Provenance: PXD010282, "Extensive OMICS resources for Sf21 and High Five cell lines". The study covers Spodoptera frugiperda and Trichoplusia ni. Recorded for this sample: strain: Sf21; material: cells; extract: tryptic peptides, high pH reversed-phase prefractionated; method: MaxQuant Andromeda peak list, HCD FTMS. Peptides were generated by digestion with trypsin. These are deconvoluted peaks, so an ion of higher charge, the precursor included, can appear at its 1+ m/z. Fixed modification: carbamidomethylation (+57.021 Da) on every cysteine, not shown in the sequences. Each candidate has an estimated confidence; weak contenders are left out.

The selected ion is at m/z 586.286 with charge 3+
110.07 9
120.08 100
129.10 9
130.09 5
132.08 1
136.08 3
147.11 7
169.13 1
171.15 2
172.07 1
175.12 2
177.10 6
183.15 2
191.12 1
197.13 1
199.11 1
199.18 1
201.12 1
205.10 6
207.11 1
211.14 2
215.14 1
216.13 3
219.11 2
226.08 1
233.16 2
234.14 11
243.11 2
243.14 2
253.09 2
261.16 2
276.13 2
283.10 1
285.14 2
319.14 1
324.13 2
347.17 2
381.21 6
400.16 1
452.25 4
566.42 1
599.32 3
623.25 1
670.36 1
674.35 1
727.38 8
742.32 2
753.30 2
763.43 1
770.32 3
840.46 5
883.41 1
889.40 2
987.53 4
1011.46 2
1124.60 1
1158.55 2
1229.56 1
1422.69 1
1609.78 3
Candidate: FGNQADHFLGAFAFSK - 0.99
Modifications: none; Molecular formula: C83H113N21O22; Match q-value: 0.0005; Neutral mass: 1755.836 Da
Ion assignments:
  110.07 immonium H
  120.08 immonium F
  129.10 y1-H2O+
  130.09 y1-NH3+
  147.11 y1+
  172.07 GN internal
  177.10 a2+
  191.12 AF-CO internal
  205.10 b2+
  216.13 y2-H2O+
  219.11 AF internal
  233.16 FL-CO internal
  234.14 y2+
  243.11 NQ internal
  253.09 DH internal
  261.16 FL internal
  276.13 GAF internal
  285.14 HF internal
  319.14 b3+
  324.13 ADH internal
  347.17 GAFA internal
  381.21 y3+
  400.16 DHF internal
  452.25 y4+
  599.32 y5+
  670.36 y6+
  727.38 y7+
  753.30 b7-NH3+
  770.32 b7+
  840.46 y8+
  987.53 y9+
  1124.60 y10+
  1158.55 b11+
  1609.78 y15+